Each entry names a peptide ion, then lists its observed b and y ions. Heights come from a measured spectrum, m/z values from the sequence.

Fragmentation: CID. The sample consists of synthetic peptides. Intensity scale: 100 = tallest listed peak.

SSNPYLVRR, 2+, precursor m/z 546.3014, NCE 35
175.119   33 "y1"
272.190   7 "y4^2+"
289.114   4 "b3"
331.220   6 "y2"
353.722   2 "y5^2+"
386.167   3 "b4"
402.248   100 "y6^2+"
430.288   12 "y3"
459.246   27 "b8^2+"
502.785   13 "y8^2+"
662.314   4 "b6"
706.436   7 "y5"
761.383   8 "b7"
803.489   17 "y6"
917.532   50 "y7"

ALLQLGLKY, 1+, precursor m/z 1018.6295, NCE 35
298.213   3 "b3"
310.176   14 "y2"
423.260   19 "y3"
426.271   11 "b4"
480.282   23 "y4"
539.355   14 "b5"
593.366   35 "y5"
596.377   54 "b6"
709.461   100 "b7"
721.424   16 "y6"
834.508   25 "y7"
837.556   63 "b8"
947.592   3 "y8"

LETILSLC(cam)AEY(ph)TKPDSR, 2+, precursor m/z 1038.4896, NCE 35
344.182   9 "b3"
377.178   4 "y3"
457.266   12 "b4"
474.231   81 "y4"
538.226   9 "y8^2+"
570.350   1 "b5"
573.745   14 "y9^2+"
602.326   23 "y5"
653.760   15 "y10^2+"
657.382   13 "b6"
703.373   46 "y6"
710.302   21 "y11^2+"
753.818   12 "y12^2+"
770.466   29 "b7"
810.360   39 "y13^2+"
850.404   9 "b14^2+"
866.902   53 "y14^2+"
907.918   91 "b15^2+"
917.426   83 "y15^2+"
930.496   45 "b8"
946.403   100 "y7"
951.434   13 "b16^2+"
981.948   56 "y16^2+"
1001.534   55 "b9"
1075.446   48 "y8"
1130.576   27 "b10"
1146.483   88 "y9"
1306.513   55 "y10"
1373.606   17 "b11"
1419.597   84 "y11"
1474.654   34 "b12"
1506.629   95 "y12"
1602.749   23 "b13"
1619.714   38 "y13"
1699.801   7 "b14"
1732.798   3 "y14"
1814.828   84 "b15"
1833.845   7 "y15"
1901.860   36 "b16"

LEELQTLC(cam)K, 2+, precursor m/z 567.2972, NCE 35
243.134   44 "b2"
307.143   17 "y2"
372.177   25 "b3"
420.228   12 "y3"
446.234   4 "y7^2+"
485.261   18 "b4"
510.755   6 "y8^2+"
521.275   48 "y4"
613.319   13 "b5"
649.334   39 "y5"
714.367   4 "b6"
762.418   33 "y6"
827.451   7 "b7"
891.460   100 "y7"
987.482   8 "b8"
1020.503   6 "y8"

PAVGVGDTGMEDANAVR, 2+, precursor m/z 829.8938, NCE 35
268.166   6 "b3"
274.187   3 "y2"
325.187   9 "b4"
345.224   4 "y3"
424.255   16 "b5"
453.211   2 "y8^2+"
459.267   5 "y4"
481.277   3 "b6"
530.305   20 "y5"
596.304   21 "b7"
618.270   4 "y12^2+"
645.331   12 "y6"
667.804   5 "y13^2+"
696.315   9 "y14^2+"
697.352   8 "b8"
745.849   44 "y15^2+"
754.373   9 "b9"
774.374   18 "y7"
781.367   4 "y16^2+"
885.413   3 "b10"
905.415   8 "y8"
962.436   36 "y9"
1014.456   6 "b11"
1063.484   50 "y10"
1129.483   16 "b12"
1178.511   21 "y11"
1200.520   3 "b13"
1235.532   100 "y12"
1314.563   4 "b14"
1334.600   12 "y13"
1385.600   2 "b15"
1391.622   34 "y14"
1484.669   6 "b16"
1490.690   3 "y15"
1561.728   1 "y16"

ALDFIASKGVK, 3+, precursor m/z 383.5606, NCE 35
185.128   8 "b2"
246.181   4 "y2"
300.155   2 "b3"
351.729   2 "y7^2+"
425.263   5 "y8^2+"
482.777   100 "y9^2+"
501.785   3 "b10^2+"
518.330   2 "y5"
539.319   8 "y10^2+"

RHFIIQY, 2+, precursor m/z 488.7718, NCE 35
182.081   5 "y1"
277.664   3 "b4^2+"
294.167   6 "b2"
310.140   10 "y2"
334.206   10 "b5^2+"
398.235   100 "b6^2+"
423.224   7 "y3"
441.236   6 "b3"
536.308   2 "y4"
554.320   27 "b4"
667.404   39 "b5"
683.376   3 "y5"
795.462   11 "b6"

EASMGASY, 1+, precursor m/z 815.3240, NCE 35
269.113   6 "y2"
288.119   9 "b3"
340.150   2 "y3"
397.172   11 "y4"
419.159   5 "b4"
476.181   11 "b5"
528.212   59 "y5"
547.218   74 "b6"
615.244   64 "y6"
634.250   100 "b7"

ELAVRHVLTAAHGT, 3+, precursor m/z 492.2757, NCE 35
243.134   5 "b2"
314.146   5 "y3"
353.703   10 "b6^2+"
385.183   10 "y4"
403.238   52 "b7^2+"
456.220   10 "y5"
459.780   52 "b8^2+"
510.303   5 "b9^2+"
531.794   10 "y10^2+"
557.268   43 "y6"
581.328   29 "y11^2+"
616.847   100 "y12^2+"
649.870   24 "b12^2+"
670.352   43 "y7"
678.381   5 "b13^2+"
706.399   14 "b6"

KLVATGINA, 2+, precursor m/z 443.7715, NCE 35
204.098   51 "y2"
242.186   8 "b2"
285.684   2 "b6^2+"
317.182   2 "y3"
341.255   49 "b3"
342.226   21 "b7^2+"
374.203   31 "y4"
399.248   100 "b8^2+"
412.292   45 "b4"
475.251   24 "y5"
513.340   52 "b5"
546.288   42 "y6"
570.361   15 "b6"
645.357   11 "y7"
683.445   100 "b7"
797.488   19 "b8"

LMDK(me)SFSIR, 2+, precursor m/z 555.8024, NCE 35
175.119   12 "y1"
245.132   6 "b2"
288.203   4 "y2"
360.159   3 "b3"
368.689   2 "b6^2+"
375.235   10 "y3"
376.227   100 "y6^2+"
433.740   55 "y7^2+"
468.747   2 "b8^2+"
499.260   68 "y8^2+"
502.269   3 "b4"
522.303   27 "y4"
589.301   7 "b5"
609.336   82 "y5"
736.370   10 "b6"
751.446   20 "y6"
823.402   14 "b7"
866.473   50 "y7"
936.486   18 "b8"
997.514   3 "y8"